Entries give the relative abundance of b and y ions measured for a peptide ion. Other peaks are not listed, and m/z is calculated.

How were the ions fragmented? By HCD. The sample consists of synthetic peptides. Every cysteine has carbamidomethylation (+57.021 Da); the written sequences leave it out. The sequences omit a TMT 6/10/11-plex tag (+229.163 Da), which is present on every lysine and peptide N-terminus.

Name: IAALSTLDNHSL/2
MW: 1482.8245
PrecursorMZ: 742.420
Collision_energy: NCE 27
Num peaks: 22
110.071 220 H immonium
219.134 10 y2
343.254 100 b1
356.193 190 y3
414.291 40 b2
470.236 180 y4
485.328 50 b3
585.263 60 y5
598.413 80 b4
633.356 809 b10²⁺
676.872 999 b11²⁺
685.445 40 b5
698.347 30 y6
786.492 50 b6
799.394 20 y7
886.427 20 y8
899.576 50 b7
999.511 20 y9
1014.603 210 b8
1070.548 10 y10
1128.646 260 b9
1141.585 50 y11

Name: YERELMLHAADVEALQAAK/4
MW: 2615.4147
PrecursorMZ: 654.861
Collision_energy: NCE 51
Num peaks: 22
339.692 40 b3²⁺
376.276 609 y1
393.234 50 b1
404.214 80 b4²⁺
434.567 130 b8³⁺
447.313 659 y2
458.246 70 b9³⁺
460.756 180 b5²⁺
518.350 430 y3
520.268 230 b11³⁺
522.276 90 b2
526.276 539 b6²⁺
582.818 999 b7²⁺
646.409 120 y4
651.347 430 b8²⁺
678.377 40 b3
686.866 170 b9²⁺
722.384 60 b10²⁺
779.898 330 b11²⁺
920.504 50 b5
1051.544 130 b6
1164.628 160 b7

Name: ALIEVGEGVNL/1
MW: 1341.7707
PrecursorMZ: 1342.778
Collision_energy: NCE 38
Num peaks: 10
246.145 20 y2
301.207 639 b1
414.291 999 b2
527.375 519 b3
656.418 909 b4
755.486 160 b5
812.508 110 b6
941.551 80 b7
998.572 90 b8
1097.640 20 b9

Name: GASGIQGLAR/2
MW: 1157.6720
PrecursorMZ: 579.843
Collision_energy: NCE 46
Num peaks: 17
175.119 739 y1
246.156 90 y2
287.192 180 b1
358.229 140 b2
359.240 40 y3
416.262 110 y4
445.261 180 b3
502.282 999 b4
544.320 70 y5
615.366 460 b5
657.404 30 y6
714.426 70 y7
743.425 250 b6
800.446 340 b7
801.458 160 y8
872.495 50 y9
913.530 30 b8

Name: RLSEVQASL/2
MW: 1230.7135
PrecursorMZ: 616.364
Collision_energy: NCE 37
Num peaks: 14
132.102 120 y1
219.134 260 y2
290.171 20 y3
358.219 260 b4²⁺
386.271 40 b1
407.753 130 b5²⁺
471.782 999 b6²⁺
507.301 370 b7²⁺
550.817 210 b8²⁺
715.430 120 b4
814.498 90 b5
942.557 100 b6
1013.594 40 b7
1100.626 10 b8

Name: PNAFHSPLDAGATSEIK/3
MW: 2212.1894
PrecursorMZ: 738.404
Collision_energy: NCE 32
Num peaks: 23
376.276 889 y1
398.719 430 b5²⁺
442.235 849 b6²⁺
489.360 639 y2
490.761 140 b7²⁺
512.303 120 b3
547.303 370 b8²⁺
604.817 999 b9²⁺
618.402 260 y3
640.335 579 b10²⁺
659.371 490 b4
668.846 629 b11²⁺
704.365 480 b12²⁺
705.434 719 y4
754.888 210 b13²⁺
796.430 500 b5
806.482 829 y5
877.519 260 y6
883.462 669 b6
934.541 549 y7
1005.578 230 y8
1120.605 230 y9
1330.742 100 y11

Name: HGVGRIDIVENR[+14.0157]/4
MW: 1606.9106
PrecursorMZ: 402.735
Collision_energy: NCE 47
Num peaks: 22
184.118 999 b1²⁺
189.135 569 y1
212.629 100 b2²⁺
246.152 40 b5³⁺
262.163 40 b3²⁺
290.674 30 b4²⁺
303.178 519 y2
322.189 70 b7³⁺
367.229 320 b1
368.724 340 b5²⁺
424.251 390 b2
425.266 50 b6²⁺
432.220 440 y3
482.780 679 b7²⁺
523.319 100 b3
531.289 140 y4
543.307 20 y9²⁺
580.340 60 b4
644.373 70 y5
736.442 50 b5
759.400 50 y6
872.484 20 y7

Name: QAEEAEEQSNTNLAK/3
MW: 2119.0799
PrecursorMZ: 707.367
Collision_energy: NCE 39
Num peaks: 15
358.229 200 b1
376.276 699 y1
429.266 150 b2
447.313 999 y2
558.308 310 b3
560.397 330 y3
674.440 220 y4
687.351 609 b4
758.388 490 b5
775.488 100 y5
887.431 460 b6
976.562 50 y7
1016.473 260 b7
1144.532 80 b8
1231.564 20 b9

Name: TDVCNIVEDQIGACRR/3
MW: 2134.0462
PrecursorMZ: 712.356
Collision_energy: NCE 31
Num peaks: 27
175.119 190 y1
310.158 50 y5²⁺
331.218 70 b1
366.700 50 y6²⁺
430.730 999 y7²⁺
446.245 280 b2
488.243 270 y8²⁺
545.313 210 b3
552.764 20 y9²⁺
619.309 70 y5
705.344 240 b4
715.862 30 y12²⁺
732.393 30 y6
795.877 70 y13²⁺
819.387 619 b5
845.412 320 y14²⁺
860.452 80 y7
902.925 80 y15²⁺
932.471 390 b6
975.479 50 y8
980.975 160 b15²⁺
1031.539 160 b7
1104.521 30 y9
1160.582 110 b8
1203.590 30 y10
1275.609 400 b9
1403.667 40 b10

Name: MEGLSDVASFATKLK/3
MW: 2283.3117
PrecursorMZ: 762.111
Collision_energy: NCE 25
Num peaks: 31
361.211 210 b1
376.276 440 y1
423.812 110 y3²⁺
474.336 230 y4²⁺
489.360 400 y2
490.253 350 b2
509.855 210 y5²⁺
547.275 110 b3
583.389 170 y6²⁺
626.905 260 y7²⁺
660.359 160 b4
662.424 180 y8²⁺
711.958 999 y9²⁺
769.471 120 y10²⁺
812.987 280 y11²⁺
846.618 100 y3
862.418 549 b6
869.529 90 y12²⁺
898.040 480 y13²⁺
898.487 669 b13²⁺
947.665 180 y4
955.029 400 b14²⁺
961.486 80 b7
962.561 400 y14²⁺
1018.703 130 y5
1032.523 100 b8
1119.555 50 b9
1165.771 50 y6
1252.803 50 y7
1266.624 40 b10
1337.661 110 b11

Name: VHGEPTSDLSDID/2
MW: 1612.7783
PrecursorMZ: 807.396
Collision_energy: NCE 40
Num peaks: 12
247.129 50 y2
329.239 260 b1
425.735 60 b6²⁺
466.298 300 b2
469.251 20 b7²⁺
523.319 210 b3
526.764 300 b8²⁺
652.362 999 b4
749.414 20 b5
850.462 20 b6
1052.521 150 b8
1367.664 20 b11

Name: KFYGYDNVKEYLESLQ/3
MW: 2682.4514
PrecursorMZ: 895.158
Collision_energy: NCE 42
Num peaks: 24
147.076 999 y1
260.160 190 y2
294.218 150 b1²⁺
367.752 170 b2²⁺
449.284 240 b3²⁺
477.794 200 b4²⁺
559.326 110 b5²⁺
587.428 460 b1
616.839 789 b6²⁺
673.861 549 b7²⁺
723.395 160 b8²⁺
734.497 150 b2
897.560 110 b3
902.024 130 b9²⁺
954.581 100 b4
966.545 240 b10²⁺
1048.077 120 b11²⁺
1104.619 30 b12²⁺
1117.645 50 b5
1169.140 40 b13²⁺
1212.656 30 b14²⁺
1232.672 210 b6
1346.714 160 b7
1445.783 50 b8

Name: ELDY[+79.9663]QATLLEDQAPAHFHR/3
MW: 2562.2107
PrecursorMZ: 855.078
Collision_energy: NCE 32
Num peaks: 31
175.119 270 y1
298.656 80 y4²⁺
312.178 210 y2
359.213 80 b1
382.701 330 y6²⁺
418.220 110 y7²⁺
459.246 250 y3
472.297 80 b2
482.249 60 y8²⁺
539.763 70 y9²⁺
587.324 330 b3
596.305 170 y4
604.284 60 y10²⁺
660.826 100 y11²⁺
667.342 110 y5
717.368 30 y12²⁺
764.395 999 y6
767.892 30 y13²⁺
830.353 210 b4
835.432 300 y7
958.412 200 b5
963.491 190 y8
1029.449 230 b6
1078.518 220 y9
1130.497 160 b7
1207.560 270 y10
1243.581 130 b8
1320.644 150 y11
1356.665 60 b9
1433.728 30 y12
1600.734 40 b11

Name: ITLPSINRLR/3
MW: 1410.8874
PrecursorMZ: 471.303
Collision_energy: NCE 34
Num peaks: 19
175.119 629 y1
279.677 40 y4²⁺
288.203 110 y2
336.219 80 y5²⁺
343.254 230 b1
428.262 430 y7²⁺
444.304 859 y3
484.804 120 y8²⁺
535.327 450 y9²⁺
557.386 999 b3
562.853 579 b8²⁺
619.395 280 b9²⁺
671.431 50 y5
741.471 440 b5
758.463 50 y6
854.555 20 b6
855.516 140 y7
968.600 10 y8
1069.648 20 y9